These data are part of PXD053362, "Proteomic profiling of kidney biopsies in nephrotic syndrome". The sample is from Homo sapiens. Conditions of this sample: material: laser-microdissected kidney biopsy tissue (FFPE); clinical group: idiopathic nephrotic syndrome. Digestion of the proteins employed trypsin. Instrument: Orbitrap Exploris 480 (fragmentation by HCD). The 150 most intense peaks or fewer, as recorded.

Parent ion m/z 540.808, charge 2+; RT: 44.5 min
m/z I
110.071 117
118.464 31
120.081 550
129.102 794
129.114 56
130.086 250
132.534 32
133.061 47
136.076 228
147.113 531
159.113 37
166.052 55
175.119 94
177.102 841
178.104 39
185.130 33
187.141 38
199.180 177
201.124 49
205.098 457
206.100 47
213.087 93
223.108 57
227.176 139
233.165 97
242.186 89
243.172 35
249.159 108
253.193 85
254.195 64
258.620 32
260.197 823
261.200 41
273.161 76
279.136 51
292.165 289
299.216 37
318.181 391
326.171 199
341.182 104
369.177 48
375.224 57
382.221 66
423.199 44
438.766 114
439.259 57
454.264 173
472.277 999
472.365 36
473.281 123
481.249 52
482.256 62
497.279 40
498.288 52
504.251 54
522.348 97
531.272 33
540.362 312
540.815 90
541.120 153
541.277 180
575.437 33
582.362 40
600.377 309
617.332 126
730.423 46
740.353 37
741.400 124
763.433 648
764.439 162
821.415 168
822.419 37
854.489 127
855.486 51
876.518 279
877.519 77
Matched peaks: [(147.113, "y1 +K"), (260.197, "y2 +L"), (375.224, "y3 +D"), (472.277, "y4 +P"), (600.377, "y5 +K"), (763.433, "y6 +Y"), (382.221, "y6^2"), (876.518, "y7 +I"), (438.766, "y7^2"), (205.098, "b2 +GF"), (318.181, "b3 +I"), (481.249, "b4 +Y"), (821.415, "b7 +KPD"), (129.102, "y1-H2O"), (130.086, "y1-NH3"), (242.186, "y2-H2O"), (243.172, "y2-NH3"), (454.264, "y4-H2O"), (582.362, "y5-H2O"), (177.102, "a2"), (213.087, "PD internal"), (292.165, "YK internal"), (326.171, "PDL internal"), (341.182, "KPD internal"), (120.081, "imm(F)"), (136.076, "imm(Y)"), (178.104, "a2 13C"), (206.100, "b2 13C"), (261.200, "y2 13C"), (473.281, "y4 13C"), (764.439, "y6 13C"), (822.419, "b7 13C"), (877.519, "y7 13C")]
Peptide call: GFIYKPDLK - 99%
Modified residues: none; Monoisotopic mass: 1079.6015 Da; Matched intensity: 73%; Bond coverage: 7 of 8; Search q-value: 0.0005; Protein match: Fibrillin-1 (FBN1, P35555); Organism: Homo sapiens